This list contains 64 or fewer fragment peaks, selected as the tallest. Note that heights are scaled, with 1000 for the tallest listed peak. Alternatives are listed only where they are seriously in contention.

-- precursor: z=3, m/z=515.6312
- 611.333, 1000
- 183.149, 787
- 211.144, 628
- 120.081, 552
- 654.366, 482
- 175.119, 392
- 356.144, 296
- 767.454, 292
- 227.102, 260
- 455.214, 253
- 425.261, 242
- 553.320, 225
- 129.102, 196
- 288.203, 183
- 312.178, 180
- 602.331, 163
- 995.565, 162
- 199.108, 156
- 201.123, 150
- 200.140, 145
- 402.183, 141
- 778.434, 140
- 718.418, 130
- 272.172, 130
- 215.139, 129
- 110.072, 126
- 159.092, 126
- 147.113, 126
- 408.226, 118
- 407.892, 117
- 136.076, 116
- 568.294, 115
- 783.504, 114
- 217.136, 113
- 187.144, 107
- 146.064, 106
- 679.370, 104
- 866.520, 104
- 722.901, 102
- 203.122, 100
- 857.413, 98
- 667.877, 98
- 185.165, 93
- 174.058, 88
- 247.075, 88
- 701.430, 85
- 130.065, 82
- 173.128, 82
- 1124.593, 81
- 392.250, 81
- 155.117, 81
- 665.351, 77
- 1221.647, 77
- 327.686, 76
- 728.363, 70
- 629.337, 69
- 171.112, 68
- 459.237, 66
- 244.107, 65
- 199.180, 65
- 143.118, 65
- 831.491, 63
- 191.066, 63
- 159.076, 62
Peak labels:
175.12	y1+
312.18	y2+
425.26	y3+
553.32	y4+
654.37	y5+
327.69	y5++
767.45	y6+
866.52	y7+
995.57	y8+
1124.59	y9+
1221.65	y10+
611.33	y10++
407.89	y10+++
667.88	y11++
211.14	b2+
679.37	b6+
778.43	b7+
602.33	y10-H2O++
183.15	a2+
187.14	int LT-CO
199.11	int PE-CO
215.14	int LT
227.10	int PE
356.14	int PEE
455.21	int PEEV
568.29	int PEEVL
665.35	int PIPEEV
110.07	imm. H
408.23	y10+++ M+1
Match: LPIPEEVLTQLHR [99%]
Modifications: none | Chemical formula: C70H117N19O20 | Calculated monoisotopic mass: 1543.8722 Da | Error: -0.3 ppm | Bond coverage: 11 of 12 | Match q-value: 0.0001 | Source protein: Uncharacterized protein (PSYICH_LOCUS5743, A0A9P0GD31) | Residues: 422-434 | Precursor neutral mass: 1543.872 Da

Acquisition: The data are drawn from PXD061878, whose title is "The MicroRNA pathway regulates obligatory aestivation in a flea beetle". The material is from Psylliodes chrysocephalus. Sample conditions: material: whole body, adult females (pool of 4). Proteolysis: trypsin. For these measurements the instrument was Q Exactive and fragmentation was done by HCD.